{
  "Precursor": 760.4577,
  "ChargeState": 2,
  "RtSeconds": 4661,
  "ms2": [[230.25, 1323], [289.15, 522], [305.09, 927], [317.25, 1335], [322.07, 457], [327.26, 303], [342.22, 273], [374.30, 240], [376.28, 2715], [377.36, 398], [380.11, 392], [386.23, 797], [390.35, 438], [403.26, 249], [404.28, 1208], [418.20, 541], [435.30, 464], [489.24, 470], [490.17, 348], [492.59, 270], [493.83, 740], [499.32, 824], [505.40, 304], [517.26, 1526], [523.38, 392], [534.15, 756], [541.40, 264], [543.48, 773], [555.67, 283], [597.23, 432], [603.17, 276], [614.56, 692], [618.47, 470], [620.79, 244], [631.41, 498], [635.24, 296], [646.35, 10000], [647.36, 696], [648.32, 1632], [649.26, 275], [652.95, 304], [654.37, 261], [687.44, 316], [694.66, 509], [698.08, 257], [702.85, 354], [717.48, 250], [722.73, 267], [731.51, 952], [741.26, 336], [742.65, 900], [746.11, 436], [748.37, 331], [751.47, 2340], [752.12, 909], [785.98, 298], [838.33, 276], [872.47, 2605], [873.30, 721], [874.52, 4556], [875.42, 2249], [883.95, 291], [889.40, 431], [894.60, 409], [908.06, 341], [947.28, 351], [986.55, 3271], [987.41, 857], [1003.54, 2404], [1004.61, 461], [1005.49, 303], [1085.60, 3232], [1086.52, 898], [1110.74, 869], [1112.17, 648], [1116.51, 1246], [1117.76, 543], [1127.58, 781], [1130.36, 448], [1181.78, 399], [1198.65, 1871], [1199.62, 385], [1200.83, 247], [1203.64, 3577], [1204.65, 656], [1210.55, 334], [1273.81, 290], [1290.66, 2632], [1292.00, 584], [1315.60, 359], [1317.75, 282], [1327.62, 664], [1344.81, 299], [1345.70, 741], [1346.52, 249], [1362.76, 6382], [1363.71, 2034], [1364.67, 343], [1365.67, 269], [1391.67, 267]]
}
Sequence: [+229.1629]-SSLELLNVLFR
Posterior probability: 0.99
Not ruled out: none in contention
PTMs: a TMT 6/10/11-plex tag on the N-terminus | Formula: C67[13C]4H119N16[15N]O19 | Monoisotopic mass: 1518.8973 Da | Error: +2.4 ppm | Matched intensity: 60% | Cleavages seen: 9 of 10 | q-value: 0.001 | Source protein: Myb-binding protein 1A (MYBBP1A, Q9BQG0) | Residues: 1084-1094 | Measured neutral mass: 1518.901 Da | Specificity: one end was not made by the enzyme | Residues the ladder does not order: none
Ions assigned: 322.07 y2; 435.30 y3; 648.32 y5; 874.52 y7; 1003.54 y8; 1116.51 y9; 1203.64 y10; 317.25 b1; 404.28 b2; 517.26 b3; 646.35 b4; 872.47 b6; 986.55 b7; 1085.60 b8; 1198.65 b9; 1345.70 b10; 305.09 y2-NH3; 418.20 y3-NH3; 631.41 y5-NH3; 386.23 b2-H2O; 499.32 b3-H2O; 289.15 a1; 376.28 a2; 489.24 a3; 1317.75 a10; 751.47 p-H2O^2; 647.36 b4 13C; 649.26 y5 13C; 873.30 b6 13C; 875.42 y7 13C; 987.41 b7 13C; 1004.61 y8 13C; 1086.52 b8 13C; 1199.62 b9 13C; 1204.65 y10 13C; 1346.52 b10 13C

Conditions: Organism(s): Homo sapiens. Conditions of this sample: strain: HEK293T; material: cells; extract: streptavidin pull-down of biotinylated proteins; mixed conditions: BioID2 alone, BioID2-polyGP, -polyGA, -polyPA, -polyGR, -polyPR, pools. The digest was prepared with trypsin. Peptides were fragmented with CID and the spectra were recorded on Orbitrap Fusion Lumos. The fragment scans are low resolution (about ±0.5 m/z).